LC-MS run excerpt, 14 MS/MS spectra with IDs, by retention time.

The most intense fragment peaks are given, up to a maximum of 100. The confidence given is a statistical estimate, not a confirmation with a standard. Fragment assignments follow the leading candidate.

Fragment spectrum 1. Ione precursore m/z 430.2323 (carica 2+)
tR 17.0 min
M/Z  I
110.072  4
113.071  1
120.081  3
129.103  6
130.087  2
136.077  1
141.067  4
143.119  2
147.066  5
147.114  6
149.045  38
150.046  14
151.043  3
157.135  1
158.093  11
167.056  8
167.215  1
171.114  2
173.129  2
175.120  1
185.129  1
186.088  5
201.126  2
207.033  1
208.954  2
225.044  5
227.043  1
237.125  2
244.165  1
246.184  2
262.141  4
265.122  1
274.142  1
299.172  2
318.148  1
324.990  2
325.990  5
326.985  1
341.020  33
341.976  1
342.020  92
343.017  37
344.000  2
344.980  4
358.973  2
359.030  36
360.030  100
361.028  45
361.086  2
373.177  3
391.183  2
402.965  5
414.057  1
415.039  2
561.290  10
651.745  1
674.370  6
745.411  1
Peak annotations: a(2) at 158.093, y(5) at 561.290, y(1)-H2O at 129.103, y(6) at 674.370, y(1) at 147.114, b(2) at 186.088, y(2) at 262.141, y(3)-H2O at 373.177, y(3) at 391.183, y(1)-NH3 at 130.087, b(3) at 299.172, y(7) at 745.411
Top candidate: NAIGLEDK
Assignment confidence: 90%
Next best: nothing close
Theoretical neutral mass: 858.4447 Da | Backbone bonds with an ion: 6 of 7 | Organism: Saccharomyces cerevisiae

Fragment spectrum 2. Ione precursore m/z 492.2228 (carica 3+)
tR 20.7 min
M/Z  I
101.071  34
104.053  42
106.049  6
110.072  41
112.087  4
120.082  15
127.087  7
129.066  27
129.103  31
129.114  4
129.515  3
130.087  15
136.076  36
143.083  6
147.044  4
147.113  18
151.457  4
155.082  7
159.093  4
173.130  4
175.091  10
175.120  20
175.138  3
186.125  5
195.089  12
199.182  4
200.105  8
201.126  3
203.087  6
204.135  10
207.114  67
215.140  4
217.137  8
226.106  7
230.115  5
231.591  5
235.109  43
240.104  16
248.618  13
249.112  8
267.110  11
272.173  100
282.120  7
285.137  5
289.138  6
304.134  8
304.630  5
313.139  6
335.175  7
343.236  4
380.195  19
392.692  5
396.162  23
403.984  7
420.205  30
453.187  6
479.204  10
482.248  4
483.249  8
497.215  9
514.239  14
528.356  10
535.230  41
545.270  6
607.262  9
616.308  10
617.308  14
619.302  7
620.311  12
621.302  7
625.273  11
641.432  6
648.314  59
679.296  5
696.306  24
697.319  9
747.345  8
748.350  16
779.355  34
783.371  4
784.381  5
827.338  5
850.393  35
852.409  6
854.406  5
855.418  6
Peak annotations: y(5) at 648.314, imm(M) at 104.053, y(4) at 535.230, imm(H) at 110.072, y(7) at 850.393, y(6) at 779.355, imm(Q) at 101.071, y(3) at 420.205, b(7) at 696.306, b(4) at 396.162, y(1) at 175.120, b(5)-H2O(2+) at 240.104, b(2) at 195.089, b(6) at 625.273, b(5)-H2O at 479.204, b(5) at 497.215, b(6)-H2O at 607.262, b(6)-H2O(2+) at 304.134, b(5)(2+) at 249.112, b(3) at 282.120, b(6)(2+) at 313.139, y(2)-NH3 at 289.138, b(8) at 827.338, b(6)-NH3(2+) at 304.630, imm(R) at 129.114, imm(R-NH3) at 112.087
Top candidate: HGSNTQAMIDNMR
Assignment confidence: 99%
Next best: nothing close
Theoretical neutral mass: 1473.6453 Da | Backbone bonds with an ion: 10 of 12 | Organism: Saccharomyces cerevisiae

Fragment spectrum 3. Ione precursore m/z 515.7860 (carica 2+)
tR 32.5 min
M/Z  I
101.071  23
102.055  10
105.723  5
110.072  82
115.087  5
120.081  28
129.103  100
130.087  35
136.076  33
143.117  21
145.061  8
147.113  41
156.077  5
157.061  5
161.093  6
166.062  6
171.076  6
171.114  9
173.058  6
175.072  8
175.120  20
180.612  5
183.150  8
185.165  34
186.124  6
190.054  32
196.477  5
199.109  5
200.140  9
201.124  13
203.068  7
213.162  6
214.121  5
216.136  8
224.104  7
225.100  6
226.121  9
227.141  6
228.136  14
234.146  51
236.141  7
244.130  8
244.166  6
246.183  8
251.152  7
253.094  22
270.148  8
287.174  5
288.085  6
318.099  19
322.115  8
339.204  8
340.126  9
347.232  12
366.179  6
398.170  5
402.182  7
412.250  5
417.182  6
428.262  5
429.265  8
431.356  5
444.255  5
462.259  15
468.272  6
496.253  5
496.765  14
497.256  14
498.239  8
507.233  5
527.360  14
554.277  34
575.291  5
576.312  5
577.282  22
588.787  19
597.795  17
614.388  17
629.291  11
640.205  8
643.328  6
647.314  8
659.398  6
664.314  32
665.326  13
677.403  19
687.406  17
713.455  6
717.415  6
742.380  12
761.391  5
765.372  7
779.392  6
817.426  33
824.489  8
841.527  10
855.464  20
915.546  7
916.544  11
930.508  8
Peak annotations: y(1)-H2O at 129.103, y(1) at 147.113, y(1)-NH3 at 130.087, b(1) at 190.054, imm(Q) at 101.071, y(6) at 614.388, y(5) at 527.360, y(8) at 841.527, y(2) at 246.183, y(8)-NH3 at 824.489, b(3) at 417.182, y(7) at 713.455
Top candidate: (+42.01)-M(+15.99)QVSPAIVK
Assignment confidence: 90%
Next best: nothing close
Theoretical neutral mass: 1029.5529 Da | Backbone bonds with an ion: 6 of 8 | Organism: Saccharomyces cerevisiae

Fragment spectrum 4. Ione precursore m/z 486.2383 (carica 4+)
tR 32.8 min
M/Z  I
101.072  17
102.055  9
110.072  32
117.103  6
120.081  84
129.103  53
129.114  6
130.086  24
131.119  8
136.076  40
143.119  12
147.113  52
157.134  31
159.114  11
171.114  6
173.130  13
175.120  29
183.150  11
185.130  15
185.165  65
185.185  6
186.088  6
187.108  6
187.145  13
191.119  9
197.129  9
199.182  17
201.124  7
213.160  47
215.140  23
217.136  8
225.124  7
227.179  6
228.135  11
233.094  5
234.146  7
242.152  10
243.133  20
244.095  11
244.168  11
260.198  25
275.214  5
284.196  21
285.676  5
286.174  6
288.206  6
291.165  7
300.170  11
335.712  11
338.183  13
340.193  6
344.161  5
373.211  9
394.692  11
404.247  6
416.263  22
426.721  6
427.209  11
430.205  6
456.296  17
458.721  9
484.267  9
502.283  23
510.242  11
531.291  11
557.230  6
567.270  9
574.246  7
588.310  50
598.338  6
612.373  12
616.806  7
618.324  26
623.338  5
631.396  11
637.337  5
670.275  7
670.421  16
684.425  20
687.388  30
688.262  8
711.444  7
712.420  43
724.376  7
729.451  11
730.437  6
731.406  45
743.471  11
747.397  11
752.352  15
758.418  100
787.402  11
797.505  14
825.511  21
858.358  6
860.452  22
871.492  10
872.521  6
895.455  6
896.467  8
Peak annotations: imm(F) at 120.081, imm(H) at 110.072, y(1) at 175.120, b(4)(2+) at 243.133, a(2) at 173.130, b(3) at 338.183, y(4)-CH4SO at 510.242, y(3) at 427.209, y(6)(2+) at 394.692, imm(E) at 102.055, y(8)(2+) at 458.721, b(2) at 201.124, y(4) at 574.246, y(6)-CH4SO at 724.376, imm(R) at 129.114, y(7)(2+) at 430.205, b(5) at 598.338, y(8)-CH4SO(2+) at 426.721, y(5)(2+) at 344.161
Top candidate: SIHFLENNAGATLM(+15.99)HDR
Assignment confidence: 99%
Next best: nothing close
Theoretical neutral mass: 1940.9163 Da | Backbone bonds with an ion: 11 of 16 | Organism: Saccharomyces cerevisiae

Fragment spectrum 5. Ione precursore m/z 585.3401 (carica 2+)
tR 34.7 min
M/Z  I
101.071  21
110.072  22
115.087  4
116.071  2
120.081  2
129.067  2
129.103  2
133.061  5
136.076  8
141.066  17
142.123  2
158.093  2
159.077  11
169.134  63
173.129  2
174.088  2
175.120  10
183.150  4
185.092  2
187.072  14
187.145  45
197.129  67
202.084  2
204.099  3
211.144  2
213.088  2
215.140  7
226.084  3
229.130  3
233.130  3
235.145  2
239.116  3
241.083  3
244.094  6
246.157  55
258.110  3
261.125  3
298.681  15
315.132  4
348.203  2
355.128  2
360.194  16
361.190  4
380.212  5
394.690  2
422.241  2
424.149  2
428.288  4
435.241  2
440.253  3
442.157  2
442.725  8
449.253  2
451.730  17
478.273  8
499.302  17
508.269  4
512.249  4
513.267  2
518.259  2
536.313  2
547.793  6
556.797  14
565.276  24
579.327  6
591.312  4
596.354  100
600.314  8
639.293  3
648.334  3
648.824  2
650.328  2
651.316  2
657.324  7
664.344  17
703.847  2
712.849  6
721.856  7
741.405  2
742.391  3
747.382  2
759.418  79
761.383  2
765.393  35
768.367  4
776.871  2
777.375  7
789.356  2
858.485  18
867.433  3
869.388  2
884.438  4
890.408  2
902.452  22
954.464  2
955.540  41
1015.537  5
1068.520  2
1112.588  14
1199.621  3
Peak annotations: y(5) at 596.354, y(6) at 759.418, b(2)-H2O at 197.129, a(2) at 187.145, y(8) at 955.540, imm(Q) at 101.071, y(7) at 858.485, y(4) at 499.302, internal-PVY at 360.194, y(5)(2+) at 298.681, y(1) at 175.120, y(8)(2+) at 478.273, imm(Y) at 136.076, b(2) at 215.140, y(5)-NH3 at 579.327, y(6)(2+) at 380.212, internal-IP-CO at 183.150, y(6)-NH3 at 742.391, internal-YP at 261.125, internal-YP-CO at 233.130, internal-PPVQ at 422.241, y(1)-NH3 at 158.093, internal-IP at 211.144
Top candidate: TIPVYPPVQR
Assignment confidence: 99%
Next best: nothing close
Theoretical neutral mass: 1168.6604 Da | Backbone bonds with an ion: 6 of 9 | Organism: Saccharomyces cerevisiae

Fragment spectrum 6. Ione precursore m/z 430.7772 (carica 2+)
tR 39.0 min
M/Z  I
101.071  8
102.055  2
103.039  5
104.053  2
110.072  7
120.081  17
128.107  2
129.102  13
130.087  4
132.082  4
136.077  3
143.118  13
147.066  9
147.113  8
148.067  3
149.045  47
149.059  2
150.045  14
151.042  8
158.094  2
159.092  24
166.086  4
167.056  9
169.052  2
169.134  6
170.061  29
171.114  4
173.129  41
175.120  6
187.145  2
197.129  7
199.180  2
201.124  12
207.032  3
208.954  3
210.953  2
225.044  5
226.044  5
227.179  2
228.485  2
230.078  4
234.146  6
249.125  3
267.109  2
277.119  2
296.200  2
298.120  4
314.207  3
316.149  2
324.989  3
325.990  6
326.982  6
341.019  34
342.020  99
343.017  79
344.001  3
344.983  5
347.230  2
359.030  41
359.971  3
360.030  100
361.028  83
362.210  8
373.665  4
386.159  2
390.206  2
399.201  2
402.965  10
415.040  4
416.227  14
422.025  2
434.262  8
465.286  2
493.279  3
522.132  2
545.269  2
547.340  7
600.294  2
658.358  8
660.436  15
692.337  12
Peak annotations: a(2) at 173.129, y(6) at 660.436, y(1)-H2O at 129.102, b(2) at 201.124, y(1) at 147.113, y(4) at 434.262, y(2) at 234.146, y(1)-NH3 at 130.087, b(3) at 314.207, b(3)-H2O at 296.200, y(3) at 347.230
Top candidate: TVLISLSK
Assignment confidence: 90%
Next best: nothing close
Theoretical neutral mass: 859.5379 Da | Backbone bonds with an ion: 6 of 7 | Organism: Saccharomyces cerevisiae

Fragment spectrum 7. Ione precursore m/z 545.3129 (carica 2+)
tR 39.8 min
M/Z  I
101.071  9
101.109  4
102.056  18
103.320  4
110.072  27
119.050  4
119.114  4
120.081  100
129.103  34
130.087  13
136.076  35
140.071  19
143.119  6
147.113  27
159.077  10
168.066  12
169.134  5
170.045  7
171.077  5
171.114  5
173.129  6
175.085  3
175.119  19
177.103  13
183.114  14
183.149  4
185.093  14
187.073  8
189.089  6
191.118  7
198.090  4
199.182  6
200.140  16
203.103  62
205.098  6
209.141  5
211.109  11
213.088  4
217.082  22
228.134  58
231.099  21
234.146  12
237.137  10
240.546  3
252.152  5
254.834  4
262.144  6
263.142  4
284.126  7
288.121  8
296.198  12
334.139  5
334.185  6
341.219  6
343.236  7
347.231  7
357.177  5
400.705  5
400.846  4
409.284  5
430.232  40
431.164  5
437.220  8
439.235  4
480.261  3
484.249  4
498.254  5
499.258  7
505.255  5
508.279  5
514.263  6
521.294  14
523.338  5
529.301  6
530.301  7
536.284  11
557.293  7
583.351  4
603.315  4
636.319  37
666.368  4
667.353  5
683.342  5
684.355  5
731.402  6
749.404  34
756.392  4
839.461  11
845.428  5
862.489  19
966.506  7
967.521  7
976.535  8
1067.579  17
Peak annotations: b(2) at 228.134, y(6) at 636.319, y(7) at 749.404, y(1)-H2O at 129.103, y(1) at 147.113, y(8) at 862.489, a(2) at 200.140, y(5) at 521.294, y(1)-NH3 at 130.087, y(2) at 234.146, b(2)-NH3 at 211.109, b(8)-NH3 at 839.461, y(9) at 976.535, y(3) at 347.231, y(7)-H2O at 731.402, b(3) at 341.219, imm(K) at 101.109, y(9)-NH3(2+) at 480.261
Top candidate: LNIIDSSISK
Assignment confidence: 99%
Next best: nothing close
Theoretical neutral mass: 1088.6077 Da | Backbone bonds with an ion: 8 of 9 | Organism: Saccharomyces cerevisiae

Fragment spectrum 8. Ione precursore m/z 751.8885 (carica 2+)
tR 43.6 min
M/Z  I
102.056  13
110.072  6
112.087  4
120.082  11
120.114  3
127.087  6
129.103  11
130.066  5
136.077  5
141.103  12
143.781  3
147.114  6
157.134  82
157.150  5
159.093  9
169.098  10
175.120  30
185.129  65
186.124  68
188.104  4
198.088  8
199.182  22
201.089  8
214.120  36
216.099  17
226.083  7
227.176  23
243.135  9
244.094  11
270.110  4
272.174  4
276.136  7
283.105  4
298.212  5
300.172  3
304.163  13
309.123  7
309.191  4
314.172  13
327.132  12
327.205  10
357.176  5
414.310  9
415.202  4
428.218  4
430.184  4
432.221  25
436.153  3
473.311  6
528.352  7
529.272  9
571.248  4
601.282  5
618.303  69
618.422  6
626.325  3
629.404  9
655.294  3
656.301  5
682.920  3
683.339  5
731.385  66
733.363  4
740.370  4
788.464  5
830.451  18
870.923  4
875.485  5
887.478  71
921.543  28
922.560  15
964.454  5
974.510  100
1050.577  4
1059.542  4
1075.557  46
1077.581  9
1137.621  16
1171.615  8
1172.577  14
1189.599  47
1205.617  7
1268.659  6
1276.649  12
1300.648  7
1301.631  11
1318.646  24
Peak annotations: y(8) at 974.510, a(2) at 157.134, y(7) at 887.478, y(4) at 618.303, y(5) at 731.385, b(2) at 185.129, y(10) at 1189.599, y(9) at 1075.557, y(1) at 175.120, y(3) at 432.221, y(11) at 1318.646, y(6) at 830.451, internal-NT at 216.099, y(10)-NH3 at 1172.577, b(3) at 314.172, imm(E) at 102.056, y(2) at 304.163, internal-EN at 244.094, internal-LE at 243.135, imm(W) at 159.093, y(9)-H2O(2+) at 529.272, internal-NT-H2O at 198.088, internal-EN-H2O at 226.083, y(4)-NH3 at 601.282, internal-LEN at 357.176, imm(R-NH3) at 112.087, b(4) at 428.218, internal-NT-CO at 188.104, internal-IW at 300.172
Top candidate: ALENTSGVIWQER
Assignment confidence: 99%
Next best: nothing close
Theoretical neutral mass: 1501.7525 Da | Backbone bonds with an ion: 11 of 12 | Organism: Saccharomyces cerevisiae

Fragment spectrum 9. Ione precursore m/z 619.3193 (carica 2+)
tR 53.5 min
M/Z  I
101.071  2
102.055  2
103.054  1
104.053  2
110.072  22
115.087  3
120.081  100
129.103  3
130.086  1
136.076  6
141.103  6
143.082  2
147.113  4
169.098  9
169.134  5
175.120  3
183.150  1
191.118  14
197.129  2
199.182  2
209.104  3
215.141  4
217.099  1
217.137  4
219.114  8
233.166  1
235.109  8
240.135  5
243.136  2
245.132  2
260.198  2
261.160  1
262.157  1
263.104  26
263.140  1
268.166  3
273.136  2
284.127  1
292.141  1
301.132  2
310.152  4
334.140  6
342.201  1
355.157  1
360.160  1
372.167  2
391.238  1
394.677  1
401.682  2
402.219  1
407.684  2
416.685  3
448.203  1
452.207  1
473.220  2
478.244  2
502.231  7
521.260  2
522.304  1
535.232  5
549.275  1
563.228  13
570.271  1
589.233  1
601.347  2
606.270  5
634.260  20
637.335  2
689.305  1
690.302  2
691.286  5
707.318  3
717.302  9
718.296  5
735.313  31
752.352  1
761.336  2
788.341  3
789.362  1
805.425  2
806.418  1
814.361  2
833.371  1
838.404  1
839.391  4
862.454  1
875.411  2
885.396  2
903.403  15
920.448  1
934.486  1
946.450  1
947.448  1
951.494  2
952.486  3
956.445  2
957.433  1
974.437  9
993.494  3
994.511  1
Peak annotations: a(2) at 217.137, y(1) at 147.113, y(9) at 993.494, y(1)-H2O at 129.103, imm(E) at 102.055, y(5) at 521.260, b(2) at 245.132, imm(M) at 104.053, y(1)-NH3 at 130.086, y(8) at 862.454
Top candidate: LMMDIISGETK
Assignment confidence: 90%
Next best: nothing close
Theoretical neutral mass: 1236.6094 Da | Backbone bonds with an ion: 4 of 10 | Organism: Saccharomyces cerevisiae
Looks chimeric with: ATILSNDFSIR, 2+, precursor 618.84. Ions: y(1) at 175.120, y(4) at 522.304, y(5) at 637.335, y(7) at 838.404, y(8) at 951.494

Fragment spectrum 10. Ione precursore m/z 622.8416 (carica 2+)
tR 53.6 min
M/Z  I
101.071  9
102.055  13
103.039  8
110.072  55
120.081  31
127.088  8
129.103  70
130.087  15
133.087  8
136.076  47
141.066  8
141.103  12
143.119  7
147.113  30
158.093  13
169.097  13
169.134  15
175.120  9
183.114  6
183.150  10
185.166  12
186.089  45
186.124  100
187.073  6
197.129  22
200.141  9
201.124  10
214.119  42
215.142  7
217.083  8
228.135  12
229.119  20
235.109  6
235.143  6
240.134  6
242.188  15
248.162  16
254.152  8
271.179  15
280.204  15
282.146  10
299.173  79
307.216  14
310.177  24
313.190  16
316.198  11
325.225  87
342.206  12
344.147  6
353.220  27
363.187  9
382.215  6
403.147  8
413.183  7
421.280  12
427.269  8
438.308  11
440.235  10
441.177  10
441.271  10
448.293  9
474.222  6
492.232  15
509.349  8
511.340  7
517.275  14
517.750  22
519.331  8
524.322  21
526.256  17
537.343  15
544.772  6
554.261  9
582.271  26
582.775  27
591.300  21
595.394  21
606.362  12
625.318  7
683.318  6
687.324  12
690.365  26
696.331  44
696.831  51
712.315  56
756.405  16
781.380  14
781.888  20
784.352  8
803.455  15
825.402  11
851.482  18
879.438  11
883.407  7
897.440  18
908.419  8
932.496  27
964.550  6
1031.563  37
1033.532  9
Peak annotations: a(2) at 186.124, y(1)-H2O at 129.103, b(2) at 214.119, y(9) at 1031.563, y(1) at 147.113, y(8) at 932.496, y(6) at 690.365, y(5) at 591.300, y(2) at 248.162, b(3) at 313.190, y(4) at 492.232, y(1)-NH3 at 130.087, y(7) at 803.455, imm(E) at 102.055, internal-VEI at 342.206, internal-VVEI at 441.271, y(3) at 363.187, y(4)-H2O at 474.222, internal-VED at 344.147
Top candidate: NVVEIVVEDTK
Assignment confidence: 99%
Next best: nothing close
Theoretical neutral mass: 1243.6660 Da | Backbone bonds with an ion: 9 of 10 | Organism: Saccharomyces cerevisiae

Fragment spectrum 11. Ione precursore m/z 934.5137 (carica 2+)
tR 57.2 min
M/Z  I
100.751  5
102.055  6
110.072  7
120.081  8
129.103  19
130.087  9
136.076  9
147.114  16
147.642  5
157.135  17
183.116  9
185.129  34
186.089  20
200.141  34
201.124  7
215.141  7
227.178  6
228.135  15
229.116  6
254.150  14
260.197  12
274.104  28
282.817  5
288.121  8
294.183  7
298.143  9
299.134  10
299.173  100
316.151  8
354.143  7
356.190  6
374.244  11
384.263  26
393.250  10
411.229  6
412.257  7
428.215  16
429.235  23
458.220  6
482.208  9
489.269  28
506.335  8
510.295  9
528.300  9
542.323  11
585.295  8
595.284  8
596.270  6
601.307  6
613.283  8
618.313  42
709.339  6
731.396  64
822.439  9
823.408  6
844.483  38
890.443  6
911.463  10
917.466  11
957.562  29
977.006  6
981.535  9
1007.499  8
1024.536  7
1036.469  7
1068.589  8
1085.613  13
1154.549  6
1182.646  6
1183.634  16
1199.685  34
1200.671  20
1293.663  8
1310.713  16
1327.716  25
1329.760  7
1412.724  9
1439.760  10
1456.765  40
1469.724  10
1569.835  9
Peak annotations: b(3) at 299.173, y(6) at 731.396, y(5) at 618.313, y(12) at 1456.765, y(7) at 844.483, y(10) at 1199.685, internal-NI-CO at 200.141, b(2) at 185.129, y(8) at 957.562, y(4) at 489.269, a(4) at 384.263, y(11) at 1327.716, internal-AN at 186.089, y(1)-H2O at 129.103, a(2) at 157.135, y(11)-NH3 at 1310.713, y(1) at 147.114, internal-ANIE at 428.215, internal-NI at 228.135, y(9) at 1085.613, y(2) at 260.197, y(3) at 374.244, y(12)-NH3 at 1439.760, b(8) at 911.463, y(1)-NH3 at 130.087, y(13) at 1569.835, y(9)-NH3 at 1068.589, b(9) at 1024.536, b(4) at 412.257, internal-LL at 227.178, imm(E) at 102.055, y(10)-NH3 at 1182.646
Top candidate: IANIEQNQLLLEDNLK
Assignment confidence: 99%
Next best: nothing close
Theoretical neutral mass: 1867.0051 Da | Backbone bonds with an ion: 14 of 15 | Organism: Saccharomyces cerevisiae

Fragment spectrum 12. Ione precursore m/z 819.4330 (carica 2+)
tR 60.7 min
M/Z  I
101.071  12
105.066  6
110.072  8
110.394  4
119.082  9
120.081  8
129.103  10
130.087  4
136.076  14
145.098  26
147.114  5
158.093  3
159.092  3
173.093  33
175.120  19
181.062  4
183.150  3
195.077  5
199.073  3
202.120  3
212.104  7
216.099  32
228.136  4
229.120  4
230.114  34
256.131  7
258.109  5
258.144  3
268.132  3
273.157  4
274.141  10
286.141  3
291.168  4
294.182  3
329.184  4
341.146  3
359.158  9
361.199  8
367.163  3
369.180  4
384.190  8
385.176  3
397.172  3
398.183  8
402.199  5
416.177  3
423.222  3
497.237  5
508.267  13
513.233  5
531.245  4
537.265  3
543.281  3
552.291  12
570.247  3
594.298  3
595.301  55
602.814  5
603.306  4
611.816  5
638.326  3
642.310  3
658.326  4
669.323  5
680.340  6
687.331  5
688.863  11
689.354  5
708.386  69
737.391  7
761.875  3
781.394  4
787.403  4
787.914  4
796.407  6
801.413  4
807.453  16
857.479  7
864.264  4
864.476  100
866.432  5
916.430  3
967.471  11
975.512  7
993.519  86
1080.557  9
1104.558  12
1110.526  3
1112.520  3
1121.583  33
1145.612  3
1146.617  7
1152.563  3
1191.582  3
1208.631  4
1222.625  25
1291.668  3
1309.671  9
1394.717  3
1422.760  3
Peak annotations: b(2) at 216.099, imm(Q) at 101.071, y(8) at 967.471, y(1)-H2O at 129.103, y(9) at 1080.557, y(11) at 1309.671, imm(F) at 120.081, y(6) at 737.391, y(1) at 147.114, y(7) at 866.432, y(10) at 1208.631, b(3) at 329.184, y(1)-NH3 at 130.087, y(2)-H2O at 258.144, y(10)-NH3 at 1191.582, y(11)-H2O at 1291.668, b(2)-NH3 at 199.073, y(3) at 423.222, y(4) at 537.265, y(12) at 1422.760
Top candidate: SQITQLTESLNFEK
Assignment confidence: 90%
Next best: nothing close
Theoretical neutral mass: 1636.8308 Da | Backbone bonds with an ion: 10 of 13 | Organism: Saccharomyces cerevisiae

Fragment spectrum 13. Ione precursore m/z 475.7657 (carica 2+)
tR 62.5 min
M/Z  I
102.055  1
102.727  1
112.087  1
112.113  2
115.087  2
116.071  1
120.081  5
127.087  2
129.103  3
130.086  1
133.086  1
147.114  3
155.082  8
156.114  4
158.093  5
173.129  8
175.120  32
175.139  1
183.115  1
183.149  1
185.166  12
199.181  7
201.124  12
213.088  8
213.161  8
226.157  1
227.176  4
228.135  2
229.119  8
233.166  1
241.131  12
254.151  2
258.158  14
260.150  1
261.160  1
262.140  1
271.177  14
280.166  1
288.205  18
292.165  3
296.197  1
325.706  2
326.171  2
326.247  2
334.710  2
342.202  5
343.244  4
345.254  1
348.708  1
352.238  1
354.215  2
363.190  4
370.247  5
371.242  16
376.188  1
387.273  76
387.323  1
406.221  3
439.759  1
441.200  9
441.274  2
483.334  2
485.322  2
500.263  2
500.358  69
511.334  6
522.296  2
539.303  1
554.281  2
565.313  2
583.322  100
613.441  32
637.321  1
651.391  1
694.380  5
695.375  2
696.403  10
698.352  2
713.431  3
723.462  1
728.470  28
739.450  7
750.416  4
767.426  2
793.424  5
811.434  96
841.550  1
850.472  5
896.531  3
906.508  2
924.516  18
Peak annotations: b(2) at 201.124, a(2) at 173.129, imm(F) at 120.081, y(6) at 750.416, y(1)-H2O at 129.103, y(1) at 147.114, y(4) at 522.296, y(2) at 262.140, b(2)-H2O at 183.115, b(3)-H2O at 296.197, y(5) at 637.321, y(1)-NH3 at 130.086
Top candidate: SIIDFIDK
Assignment confidence: 90%
Next best: nothing close
Theoretical neutral mass: 949.5120 Da | Backbone bonds with an ion: 5 of 7 | Organism: Saccharomyces cerevisiae

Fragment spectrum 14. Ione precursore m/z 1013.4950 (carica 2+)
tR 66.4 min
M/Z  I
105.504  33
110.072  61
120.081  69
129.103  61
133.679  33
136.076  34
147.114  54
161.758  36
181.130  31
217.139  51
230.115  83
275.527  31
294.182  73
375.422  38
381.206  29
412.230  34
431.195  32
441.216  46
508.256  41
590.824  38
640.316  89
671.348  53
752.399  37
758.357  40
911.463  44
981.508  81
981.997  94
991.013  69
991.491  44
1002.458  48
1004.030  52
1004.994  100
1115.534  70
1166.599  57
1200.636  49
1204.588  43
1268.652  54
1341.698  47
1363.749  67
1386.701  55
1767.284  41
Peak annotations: precursor-NH3(2+) at 1004.994, y(5) at 640.316, y(2) at 294.182, b(9) at 1115.534, imm(F) at 120.081, imm(H) at 110.072, y(1)-H2O at 129.103, y(1) at 147.114, a(2) at 217.139, y(3) at 441.216, y(8) at 911.463, b(6) at 758.357
Top candidate: IMTFQHDEISAIAQM(+15.99)FK
Assignment confidence: 90%
Next best: nothing close
Theoretical neutral mass: 2024.9700 Da | Backbone bonds with an ion: 6 of 16 | Organism: Saccharomyces cerevisiae

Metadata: Sampled organism(s): Saccharomyces cerevisiae. Experimental condition: material: mitochondria; genotype: wild type; method: Orbitrap Exploris 480, DDA positive mode. The proteins had been digested by trypsin. The peptide ions were fragmented by HCD.